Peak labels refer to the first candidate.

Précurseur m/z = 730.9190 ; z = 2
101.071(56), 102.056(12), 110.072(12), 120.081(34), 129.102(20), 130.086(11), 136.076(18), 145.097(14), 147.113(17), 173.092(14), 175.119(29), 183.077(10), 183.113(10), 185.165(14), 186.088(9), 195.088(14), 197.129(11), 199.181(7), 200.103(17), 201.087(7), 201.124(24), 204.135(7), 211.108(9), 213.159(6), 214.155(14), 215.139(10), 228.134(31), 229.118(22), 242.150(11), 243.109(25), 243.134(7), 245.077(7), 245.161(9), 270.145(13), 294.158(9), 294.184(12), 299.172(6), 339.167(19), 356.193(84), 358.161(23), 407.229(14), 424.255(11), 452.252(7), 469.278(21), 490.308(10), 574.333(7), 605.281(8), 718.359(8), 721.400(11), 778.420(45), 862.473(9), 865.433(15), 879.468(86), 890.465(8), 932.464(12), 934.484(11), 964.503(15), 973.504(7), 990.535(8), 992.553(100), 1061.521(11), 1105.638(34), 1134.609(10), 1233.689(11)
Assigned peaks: Imm-Q (101.071) | Imm-F (120.081) | y1 (175.119) | int. IT-H2O (197.129) | b2-NH3 (211.108) | int. QI-CO (214.155) | int. IT (215.139) | b2 (228.134) | int. QI (242.150) | int. NQ (243.109) | b3-NH3 (339.167) | b3 (356.193) | b4-NH3 (452.252) | b4 (469.278) | y5 (574.333) | y6 (721.400) | y7 (778.420) | y8 (879.468) | y9 (992.553) | y10 (1105.638) | y11 (1233.689)
Top hit: LNQIITGFQSAIR
Posterior probability: 99%
Theoretical neutral mass: 1459.8147 Da
Share of listed intensity explained: 56%
Bond coverage: 8 of 12
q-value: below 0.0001
Observed mass: 1459.823 Da

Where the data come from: Cleaved with trypsin. Precursor fragmentation: HCD.